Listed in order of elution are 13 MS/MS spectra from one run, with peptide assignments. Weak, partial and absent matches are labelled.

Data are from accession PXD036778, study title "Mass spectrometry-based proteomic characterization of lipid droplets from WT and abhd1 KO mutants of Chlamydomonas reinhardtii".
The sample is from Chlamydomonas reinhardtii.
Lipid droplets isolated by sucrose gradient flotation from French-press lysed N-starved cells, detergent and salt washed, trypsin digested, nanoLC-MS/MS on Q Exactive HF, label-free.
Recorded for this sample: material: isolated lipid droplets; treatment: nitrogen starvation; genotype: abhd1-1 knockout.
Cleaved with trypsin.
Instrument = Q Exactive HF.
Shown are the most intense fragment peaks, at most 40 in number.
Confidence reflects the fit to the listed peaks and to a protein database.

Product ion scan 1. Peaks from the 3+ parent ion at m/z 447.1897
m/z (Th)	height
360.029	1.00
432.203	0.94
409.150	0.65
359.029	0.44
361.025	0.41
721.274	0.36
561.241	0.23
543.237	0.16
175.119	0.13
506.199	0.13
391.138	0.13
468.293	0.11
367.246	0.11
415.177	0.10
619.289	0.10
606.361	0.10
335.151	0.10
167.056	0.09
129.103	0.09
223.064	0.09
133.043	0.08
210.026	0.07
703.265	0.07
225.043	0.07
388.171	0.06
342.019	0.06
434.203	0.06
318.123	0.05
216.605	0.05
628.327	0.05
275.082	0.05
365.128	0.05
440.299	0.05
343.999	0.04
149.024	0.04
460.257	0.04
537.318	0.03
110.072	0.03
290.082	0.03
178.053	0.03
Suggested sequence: C[Trioxidation]TRPIC[Carbamidomethyl]EPC[Carbamidomethyl]R
Conf.: good, 85%
Not ruled out: other, speculative, 15%
Mods: trioxidation on C1, carbamidomethylation on C6 and carbamidomethylation on C9; Precursor mass error: -0.5 ppm; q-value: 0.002
Identified fragments: 175.12: y1; 335.15: y2; 432.20: y3; 216.61: y3++; 561.24: y4; 721.27: y5; 409.15: b3; 506.20: b4; 619.29: b5; 318.12: y2-NH3; 415.18: y3-NH3; 543.24: y4-H2O; 703.27: y5-H2O; 391.14: b3-H2O; 290.08: internal C[Carbamidomethyl]E; 367.25: internal RPI; 468.29: internal TRPI; 133.04: imm. C(cam)

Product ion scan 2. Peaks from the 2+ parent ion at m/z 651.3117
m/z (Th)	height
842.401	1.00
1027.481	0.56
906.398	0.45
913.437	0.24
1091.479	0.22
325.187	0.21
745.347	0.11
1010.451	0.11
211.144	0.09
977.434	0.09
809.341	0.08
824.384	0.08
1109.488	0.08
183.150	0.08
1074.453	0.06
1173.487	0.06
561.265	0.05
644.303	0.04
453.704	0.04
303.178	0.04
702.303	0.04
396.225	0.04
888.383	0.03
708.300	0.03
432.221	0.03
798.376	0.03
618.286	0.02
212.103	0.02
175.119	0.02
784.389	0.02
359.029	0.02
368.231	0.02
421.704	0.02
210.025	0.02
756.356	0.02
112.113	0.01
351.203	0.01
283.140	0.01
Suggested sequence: [Delta:H(2)C(2)]-LANAPTM[Oxidation]EEQR
Conf.: good, 85%
Not ruled out: other, speculative, 15%
Mods: an acetaldehyde adduct on the N-terminus and oxidation on M7; Precursor mass error: +0.5 ppm; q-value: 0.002; Protein: Betaine lipid synthase (BTA1, Q6DN05)
Identified fragments: 175.12: y1; 303.18: y2; 432.22: y3; 561.27: y4; 708.30: y5; 809.34: y6; 906.40: y7; 453.70: y7++; 977.43: y8; 1091.48: y9; 211.14: b2; 325.19: b3; 396.23: b4; 644.30: y5-CH4SO; 745.35: y6-CH4SO; 842.40: y7-CH4SO; 888.38: y7-H2O; 421.70: y7-CH4SO++; 913.44: y8-CH4SO; 1027.48: y9-CH4SO; 1074.45: y9-NH3; 1109.49: b10-H2O; 112.11: a1; 183.15: a2; 368.23: a4; 283.14: internal NAP

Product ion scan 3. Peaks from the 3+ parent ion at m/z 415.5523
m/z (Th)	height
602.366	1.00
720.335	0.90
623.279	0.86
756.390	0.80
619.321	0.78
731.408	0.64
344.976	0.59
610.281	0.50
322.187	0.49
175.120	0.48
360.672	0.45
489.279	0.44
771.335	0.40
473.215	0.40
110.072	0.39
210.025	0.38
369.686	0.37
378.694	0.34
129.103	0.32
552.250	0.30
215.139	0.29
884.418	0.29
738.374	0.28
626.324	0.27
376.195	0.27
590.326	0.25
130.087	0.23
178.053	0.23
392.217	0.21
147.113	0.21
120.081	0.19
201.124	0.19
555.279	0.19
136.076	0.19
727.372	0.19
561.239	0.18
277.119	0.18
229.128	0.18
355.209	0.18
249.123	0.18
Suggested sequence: LEFVHTYAHK
Conf.: firm, 98%
Mods: none; Precursor mass error: +0.1 ppm; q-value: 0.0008; Protein: Uncharacterized protein (CHLRE_09g405500v5, A0A2K3DF70)
Identified fragments: 147.11: y1; 355.21: y3; 619.32: y5; 756.39: y6; 378.69: y6++; 489.28: b4; 626.32: b5; 727.37: b6; 129.10: y1-H2O; 130.09: y1-NH3; 738.37: y6-H2O; 369.69: y6-H2O++; 215.14: a2; 473.22: internal HTYA; 110.07: imm. H; 120.08: imm. F; 136.08: imm. Y

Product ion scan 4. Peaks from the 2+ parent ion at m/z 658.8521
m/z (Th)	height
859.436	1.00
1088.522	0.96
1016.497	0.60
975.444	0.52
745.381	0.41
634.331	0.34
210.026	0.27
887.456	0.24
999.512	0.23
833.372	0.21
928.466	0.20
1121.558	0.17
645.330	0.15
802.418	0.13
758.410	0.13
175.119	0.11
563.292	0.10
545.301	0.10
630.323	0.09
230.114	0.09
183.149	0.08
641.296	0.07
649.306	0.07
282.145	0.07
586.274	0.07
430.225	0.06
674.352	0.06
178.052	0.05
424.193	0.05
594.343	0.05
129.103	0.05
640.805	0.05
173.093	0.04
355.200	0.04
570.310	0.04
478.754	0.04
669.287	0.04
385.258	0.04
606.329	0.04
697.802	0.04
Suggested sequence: KAAGGAGGAAGAGPSSK with an M+2 precursor
Conf.: tentative, 50%
Not ruled out: AKEKGQAEGIER with an M+1 precursor, speculative, 5%; other, tentative, 45%
Identified fragments for the first candidate: 674.35: y8; 745.38: y9; 802.42: y10; 859.44: y11; 430.23: y11++; 570.31: b8; 129.10: y1-H2O; 586.27: y7-NH3

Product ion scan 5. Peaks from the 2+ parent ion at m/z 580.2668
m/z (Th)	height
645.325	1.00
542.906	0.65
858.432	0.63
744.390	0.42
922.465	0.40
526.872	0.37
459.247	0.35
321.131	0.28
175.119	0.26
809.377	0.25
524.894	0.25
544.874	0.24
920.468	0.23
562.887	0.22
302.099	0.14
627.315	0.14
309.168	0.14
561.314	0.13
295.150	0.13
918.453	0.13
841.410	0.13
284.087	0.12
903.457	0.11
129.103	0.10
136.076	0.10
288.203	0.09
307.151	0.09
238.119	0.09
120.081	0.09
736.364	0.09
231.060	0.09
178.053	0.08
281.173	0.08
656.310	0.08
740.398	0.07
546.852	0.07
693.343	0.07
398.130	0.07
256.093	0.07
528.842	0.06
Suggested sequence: [Formyl]-DSANVWFHR
Conf.: tentative, 55%
Not ruled out: DS[Formyl]ANVWFHR, speculative, 30%; other, speculative, 15%
Protein: Uncharacterized protein (CHLRE_09g398700v5, A0A2K3DCZ6)
Identified fragments for the first candidate: 175.12: y1; 459.25: y3; 645.33: y4; 744.39: y5; 858.43: y6; 231.06: b2; 302.10: b3; 295.15: y2-NH3; 627.32: y4-H2O; 841.41: y6-NH3; 284.09: b3-H2O; 398.13: b4-H2O; 120.08: imm. F

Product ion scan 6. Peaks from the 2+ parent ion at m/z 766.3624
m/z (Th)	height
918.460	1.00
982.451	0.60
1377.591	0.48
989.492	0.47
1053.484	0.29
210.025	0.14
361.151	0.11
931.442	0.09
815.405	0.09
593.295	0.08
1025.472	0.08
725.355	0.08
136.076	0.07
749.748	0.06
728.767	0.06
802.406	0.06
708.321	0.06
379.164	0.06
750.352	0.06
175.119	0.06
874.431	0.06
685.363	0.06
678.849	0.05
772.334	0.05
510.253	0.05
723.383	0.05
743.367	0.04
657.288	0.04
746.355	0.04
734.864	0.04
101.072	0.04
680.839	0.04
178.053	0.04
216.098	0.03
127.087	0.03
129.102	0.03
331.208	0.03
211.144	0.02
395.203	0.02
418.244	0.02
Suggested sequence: YSQVAPLDM[Oxidation]FSEK with an M+1 precursor
Conf.: fair, 80%
Not ruled out: other, speculative, 20%
Identified fragments: 510.25: y4; 657.29: y5; 982.45: y8; 1053.48: y9; 379.16: b3; 874.43: b8; 129.10: y1-H2O; 708.32: y6-CH4SO; 989.49: y9-CH4SO; 361.15: b3-H2O; 101.07: imm. Q; 136.08: imm. Y

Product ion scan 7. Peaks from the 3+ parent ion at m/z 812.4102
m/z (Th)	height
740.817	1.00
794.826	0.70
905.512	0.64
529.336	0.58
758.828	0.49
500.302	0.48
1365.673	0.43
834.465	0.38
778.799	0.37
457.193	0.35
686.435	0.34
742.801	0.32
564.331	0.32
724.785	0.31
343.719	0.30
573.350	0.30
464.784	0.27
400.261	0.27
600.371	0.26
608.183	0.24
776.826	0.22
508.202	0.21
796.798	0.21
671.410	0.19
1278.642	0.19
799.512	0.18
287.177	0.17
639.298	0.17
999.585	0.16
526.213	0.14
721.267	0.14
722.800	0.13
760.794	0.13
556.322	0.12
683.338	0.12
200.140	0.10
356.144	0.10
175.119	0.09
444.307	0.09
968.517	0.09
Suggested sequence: VVSSSEQLQC[Carbamidomethyl]C[Carbamidomethyl]QTEIIELRR
Conf.: fair, 70%
Not ruled out: other, speculative, 30%
Identified fragments: 175.12: y1; 444.31: y3; 573.35: y4; 287.18: y4++; 686.44: y5; 343.72: y5++; 799.51: y6; 400.26: y6++; 464.78: y7++; 556.32: y4-NH3

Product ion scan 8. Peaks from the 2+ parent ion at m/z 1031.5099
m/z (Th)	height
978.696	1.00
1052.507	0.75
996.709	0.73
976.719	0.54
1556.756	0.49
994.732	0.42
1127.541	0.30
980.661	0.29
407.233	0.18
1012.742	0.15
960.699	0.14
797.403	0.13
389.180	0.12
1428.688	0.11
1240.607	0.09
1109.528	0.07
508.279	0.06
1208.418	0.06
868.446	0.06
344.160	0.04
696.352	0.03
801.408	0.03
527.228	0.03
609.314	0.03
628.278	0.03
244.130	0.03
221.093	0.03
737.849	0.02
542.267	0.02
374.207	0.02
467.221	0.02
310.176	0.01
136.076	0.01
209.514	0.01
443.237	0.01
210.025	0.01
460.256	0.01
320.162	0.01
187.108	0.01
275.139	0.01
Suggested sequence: YGVSVGASTLGW[Oxidation]ATSTTPYK
Conf.: fair, 75%
Not ruled out: other, speculative, 25%
Identified fragments: 310.18: y2; 407.23: y3; 508.28: y4; 609.31: y5; 696.35: y6; 797.40: y7; 868.45: y8; 1127.54: y10; 1240.61: y11; 1428.69: y13; 1556.76: y15; 221.09: b2; 320.16: b3; 1052.51: y9-H2O; 1109.53: y10-H2O; 389.18: b4-H2O; 187.11: internal VS; 244.13: internal GVS; 136.08: imm. Y

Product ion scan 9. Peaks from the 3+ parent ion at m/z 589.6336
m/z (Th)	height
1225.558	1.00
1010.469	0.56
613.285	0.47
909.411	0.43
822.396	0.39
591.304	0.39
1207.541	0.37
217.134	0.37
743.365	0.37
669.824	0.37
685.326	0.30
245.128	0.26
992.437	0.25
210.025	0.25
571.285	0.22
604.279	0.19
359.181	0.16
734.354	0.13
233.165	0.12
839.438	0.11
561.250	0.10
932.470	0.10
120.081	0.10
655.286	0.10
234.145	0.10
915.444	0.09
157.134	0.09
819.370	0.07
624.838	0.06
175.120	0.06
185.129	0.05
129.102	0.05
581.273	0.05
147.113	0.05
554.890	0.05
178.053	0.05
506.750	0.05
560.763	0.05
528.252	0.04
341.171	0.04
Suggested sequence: LAPFLSQTSHNFW[Trp->Kynurenin]SK
Conf.: good, 85%
Not ruled out: other, speculative, 15%
Mods: oxidation to kynurenine on W13; Precursor mass error: +0.1 ppm; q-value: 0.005; Protein: Betaine lipid synthase (BTA1, Q6DN05)
Identified fragments: 147.11: y1; 234.15: y2; 571.29: y4; 685.33: y5; 822.40: y6; 909.41: y7; 1010.47: y8; 1225.56: y10; 613.29: y10++; 669.82: y11++; 743.37: y12++; 185.13: b2; 129.10: y1-H2O; 560.76: y9-H2O++; 561.25: y9-NH3++; 1207.54: y10-H2O; 604.28: y10-H2O++; 734.35: y12-H2O++; 157.13: a2; 217.13: internal PF-CO; 245.13: internal PF; 120.08: imm. F

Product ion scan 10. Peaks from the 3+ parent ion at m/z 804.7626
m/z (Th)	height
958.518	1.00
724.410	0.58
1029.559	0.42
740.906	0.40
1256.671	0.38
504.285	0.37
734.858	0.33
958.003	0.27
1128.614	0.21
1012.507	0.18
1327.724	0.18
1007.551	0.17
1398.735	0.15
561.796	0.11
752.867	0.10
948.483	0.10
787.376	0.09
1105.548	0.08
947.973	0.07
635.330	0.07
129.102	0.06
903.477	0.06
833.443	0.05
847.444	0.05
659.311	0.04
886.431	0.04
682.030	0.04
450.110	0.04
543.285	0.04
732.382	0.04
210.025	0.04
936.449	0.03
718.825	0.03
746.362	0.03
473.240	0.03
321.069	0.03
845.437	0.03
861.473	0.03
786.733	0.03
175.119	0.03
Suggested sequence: [Formyl]-LDLKPGAGSFAAGAVAPHPGINPAR
Conf.: speculative, 25%
Not ruled out: LDLK[Formyl]PGAGSFAAGAVAPHPGINPAR, speculative, 10%; other, fair, 65%
Identified fragments for the first candidate: 175.12: y1; 724.41: y7; 861.47: y8; 958.52: y9; 1029.56: y10; 1128.61: y11; 1256.67: y13; 1327.72: y14; 1398.74: y15; 845.44: y18++; 958.00: y21++; 543.29: b11++; 635.33: b6-NH3

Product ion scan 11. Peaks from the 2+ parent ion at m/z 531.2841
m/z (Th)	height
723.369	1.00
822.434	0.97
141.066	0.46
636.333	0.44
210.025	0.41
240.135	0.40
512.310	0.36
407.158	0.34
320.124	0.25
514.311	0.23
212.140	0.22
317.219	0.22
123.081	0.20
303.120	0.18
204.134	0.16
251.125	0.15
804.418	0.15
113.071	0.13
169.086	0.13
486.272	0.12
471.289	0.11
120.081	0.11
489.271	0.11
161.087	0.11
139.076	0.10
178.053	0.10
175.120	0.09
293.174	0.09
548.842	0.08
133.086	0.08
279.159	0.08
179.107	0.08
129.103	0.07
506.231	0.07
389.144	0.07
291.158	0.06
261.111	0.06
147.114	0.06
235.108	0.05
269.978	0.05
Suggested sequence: [Carbamyl]-PVVSFGDIGK
Conf.: fair, 80%
Not ruled out: other, speculative, 20%
Identified fragments: 147.11: y1; 204.13: y2; 317.22: y3; 489.27: y5; 636.33: y6; 723.37: y7; 822.43: y8; 141.07: b1; 240.14: b2; 129.10: y1-H2O; 804.42: y8-H2O; 113.07: a1; 212.14: a2; 235.11: internal SF; 320.12: internal FGD; 407.16: internal SFGD; 120.08: imm. F

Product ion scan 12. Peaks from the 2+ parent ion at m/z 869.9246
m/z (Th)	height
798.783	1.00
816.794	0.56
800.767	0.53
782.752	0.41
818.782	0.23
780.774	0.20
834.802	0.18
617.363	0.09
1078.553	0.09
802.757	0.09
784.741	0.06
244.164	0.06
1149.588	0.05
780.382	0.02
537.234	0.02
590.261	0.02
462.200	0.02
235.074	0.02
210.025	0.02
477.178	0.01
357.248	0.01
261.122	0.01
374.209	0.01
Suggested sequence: SM[Oxidation]QNLANALM[Dioxidation]PYLPK
Conf.: tentative, 40%
Not ruled out: other, tentative, 60%
Identified fragments: 244.16: y2; 357.25: y3; 617.36: y5; 1078.55: y9; 1149.59: y10; 235.07: b2; 477.18: b4; 590.26: b5

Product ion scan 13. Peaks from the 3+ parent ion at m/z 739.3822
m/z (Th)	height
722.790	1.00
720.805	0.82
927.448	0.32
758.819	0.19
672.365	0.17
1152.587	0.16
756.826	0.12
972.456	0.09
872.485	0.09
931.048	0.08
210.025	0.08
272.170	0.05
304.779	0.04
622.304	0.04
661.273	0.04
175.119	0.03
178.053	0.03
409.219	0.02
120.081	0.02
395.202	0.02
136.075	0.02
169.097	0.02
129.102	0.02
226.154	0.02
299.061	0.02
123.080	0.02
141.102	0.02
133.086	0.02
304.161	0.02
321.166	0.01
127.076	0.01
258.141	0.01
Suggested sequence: NHM[Dioxidation]VFTPLLASTTVGTLEPR
Conf.: tentative, 40%
Not ruled out: other, tentative, 60%
Identified fragments: 175.12: y1; 272.17: y2; 672.37: y6; 872.49: y8; 661.27: b5; 972.46: b8; 622.30: b11++; 120.08: imm. F